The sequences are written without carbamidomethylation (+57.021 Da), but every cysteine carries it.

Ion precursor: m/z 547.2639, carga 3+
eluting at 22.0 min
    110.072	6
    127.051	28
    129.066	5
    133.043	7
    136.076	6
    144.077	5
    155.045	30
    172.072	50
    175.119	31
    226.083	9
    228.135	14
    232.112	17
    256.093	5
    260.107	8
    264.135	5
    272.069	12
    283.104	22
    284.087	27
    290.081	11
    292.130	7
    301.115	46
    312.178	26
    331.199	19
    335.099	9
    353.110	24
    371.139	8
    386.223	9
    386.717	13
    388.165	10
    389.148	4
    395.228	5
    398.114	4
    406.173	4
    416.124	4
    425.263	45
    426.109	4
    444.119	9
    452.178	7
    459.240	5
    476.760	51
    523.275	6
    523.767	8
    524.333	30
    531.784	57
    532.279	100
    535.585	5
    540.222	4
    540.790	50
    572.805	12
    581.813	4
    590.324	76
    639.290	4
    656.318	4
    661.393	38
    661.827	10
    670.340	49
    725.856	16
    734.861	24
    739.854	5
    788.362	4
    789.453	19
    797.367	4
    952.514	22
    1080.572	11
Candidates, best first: {"GNECVQYQHVLHR": 0.99}
PTMs: only the fixed ones; Precursor mass error: +0.8 ppm; Intensity explained: 81%; Measured neutral mass: 1638.770 Da; Order taken from the database: G1-N2
Peaks accounted for:
y_8-NH3²⁺ 532.279
y_9²⁺ 590.324
y_7²⁺ 476.760
b_2 172.072
y_8²⁺ 540.790
y_10²⁺ 670.340
b_3 301.115
y_3 425.263
y_5 661.393
y_1 175.119
b_2-NH3 155.045
y_4 524.333
b_3-NH3 284.087
y_2 312.178
y_11²⁺ 734.861
b_3-H2O 283.104
y_7 952.514
y_5²⁺ 331.199
y_6 789.453
internal CV-CO 232.112
y_11-H2O²⁺ 725.856
internal VQ 228.135
y_6-NH3²⁺ 386.717
internal EC-H2O 272.069
internal EC 290.081
y_8 1080.572
internal CVQ 388.165
y_10-NH3²⁺ 661.827
b_4-NH3 444.119
internal CV 260.107
internal ECV-H2O 371.139
internal QY 292.130
immonium C(cam) 133.043
immonium H 110.072
immonium Y 136.076
y_6²⁺ 395.228
a_2 144.077
internal QY-CO 264.135
internal ECV 389.148
y_9-NH3²⁺ 581.813

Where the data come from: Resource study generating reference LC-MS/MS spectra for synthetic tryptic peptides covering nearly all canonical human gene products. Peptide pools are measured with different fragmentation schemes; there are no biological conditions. Precursor fragmentation: HCD. These are synthetic peptides, not a digest.